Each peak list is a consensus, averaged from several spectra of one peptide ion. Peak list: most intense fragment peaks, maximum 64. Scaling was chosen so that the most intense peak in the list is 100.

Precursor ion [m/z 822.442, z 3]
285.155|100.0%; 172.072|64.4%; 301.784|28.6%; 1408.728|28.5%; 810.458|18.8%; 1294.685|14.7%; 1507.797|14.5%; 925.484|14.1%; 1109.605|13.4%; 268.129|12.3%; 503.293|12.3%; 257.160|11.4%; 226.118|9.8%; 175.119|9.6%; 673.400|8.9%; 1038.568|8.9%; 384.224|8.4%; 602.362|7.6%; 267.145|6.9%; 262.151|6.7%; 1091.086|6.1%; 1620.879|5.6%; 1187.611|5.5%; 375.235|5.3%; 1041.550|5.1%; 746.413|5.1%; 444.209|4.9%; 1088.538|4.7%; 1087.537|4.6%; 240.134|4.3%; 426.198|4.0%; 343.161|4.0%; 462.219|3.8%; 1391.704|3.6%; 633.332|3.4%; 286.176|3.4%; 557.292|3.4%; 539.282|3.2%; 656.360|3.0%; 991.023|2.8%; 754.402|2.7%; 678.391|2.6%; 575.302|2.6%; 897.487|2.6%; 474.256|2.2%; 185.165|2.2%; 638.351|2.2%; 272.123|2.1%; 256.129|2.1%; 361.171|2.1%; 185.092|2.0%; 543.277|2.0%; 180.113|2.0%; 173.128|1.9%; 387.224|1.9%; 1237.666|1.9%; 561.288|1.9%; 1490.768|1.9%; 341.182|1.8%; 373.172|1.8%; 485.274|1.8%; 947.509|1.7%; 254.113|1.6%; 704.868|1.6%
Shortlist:
1. NGIVTSTTALVNGQAIDHAVQLSR (99%)
Explained intensity: 76%
Bonds covered: 20 of 23
From protein: Chitooligosaccharide deacetylase ChbG (chbG, P37794)
Location: 28-51
Peak identities: {"285.155": "b3", "172.072": "b2", "1408.728": "y13", "810.458": "y7", "1294.685": "y12", "1507.797": "y14", "925.484": "y8", "1109.605": "y10", "268.129": "b3-NH3", "503.293": "y4", "257.160": "a3", "175.119": "y1", "673.400": "y6", "1038.568": "y9", "384.224": "b4", "602.362": "y5", "267.145": "b3-H2O", "262.151": "y2", "1091.086": "y21++", "1620.879": "y15", "375.235": "y3", "1041.550": "y20++", "1391.704": "y13-NH3", "286.176": "int. TAL", "991.023": "y19++", "754.402": "y14++", "361.171": "int. STTA", "387.224": "int. TTAL", "1237.666": "y11", "1490.768": "y14-NH3", "485.274": "b5", "947.509": "y18++", "704.868": "y13++"}

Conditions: The sample derives from Escherichia coli. Precursors were fragmented using HCD.